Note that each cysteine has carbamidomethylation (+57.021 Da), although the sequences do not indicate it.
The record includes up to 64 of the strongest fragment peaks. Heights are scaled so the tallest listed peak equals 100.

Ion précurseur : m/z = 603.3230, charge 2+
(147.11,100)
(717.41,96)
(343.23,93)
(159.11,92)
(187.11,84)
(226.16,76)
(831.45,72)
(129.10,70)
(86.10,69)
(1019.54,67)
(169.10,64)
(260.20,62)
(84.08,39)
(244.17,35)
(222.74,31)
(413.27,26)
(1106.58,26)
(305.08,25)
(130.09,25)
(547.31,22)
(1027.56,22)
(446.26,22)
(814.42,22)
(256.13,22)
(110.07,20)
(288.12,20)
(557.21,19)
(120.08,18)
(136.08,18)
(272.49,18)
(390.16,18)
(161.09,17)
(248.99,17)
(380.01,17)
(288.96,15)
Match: VSSTNLGTGEIK
How sure: 99%
Also possible: none in contention
Modifications: none | Precursor error: +1.3 ppm | Share of listed intensity explained: 67% | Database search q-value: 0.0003 | Source protein: Large ribosomal subunit protein mL67 (SMACR_08098, A0A8S8ZSG9) | Precursor neutral mass: 1204.631 Da
Peak labels:
(147.11,100) y1
(717.41,96) y7
(343.23,93) n/a
(159.11,92) a2
(187.11,84) b2
(226.16,76) n/a
(831.45,72) y8
(129.10,70) y1-H2O
(86.10,69) imm. L/I
(1019.54,67) y10
(169.10,64) b2-H2O
(260.20,62) y2
(84.08,39) imm. K-NH3
(244.17,35) n/a
(222.74,31) n/a
(413.27,26) n/a
(1106.58,26) y11
(305.08,25) n/a
(130.09,25) y1-NH3
(547.31,22) y5
(1027.56,22) n/a
(446.26,22) y4
(814.42,22) y8-NH3
(256.13,22) b3-H2O
(110.07,20) n/a
(288.12,20) internal TGE
(557.21,19) n/a
(120.08,18) n/a
(136.08,18) n/a
(272.49,18) n/a
(390.16,18) n/a
(161.09,17) n/a
(248.99,17) n/a
(380.01,17) n/a
(288.96,15) n/a

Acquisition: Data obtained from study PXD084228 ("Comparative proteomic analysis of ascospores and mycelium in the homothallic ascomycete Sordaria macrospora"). Species of origin: Sordaria macrospora. Sample details: genotype: wild type; medium: SWG medium. Enzymatic digestion was performed using trypsin. Measured on Q Exactive HF (HCD).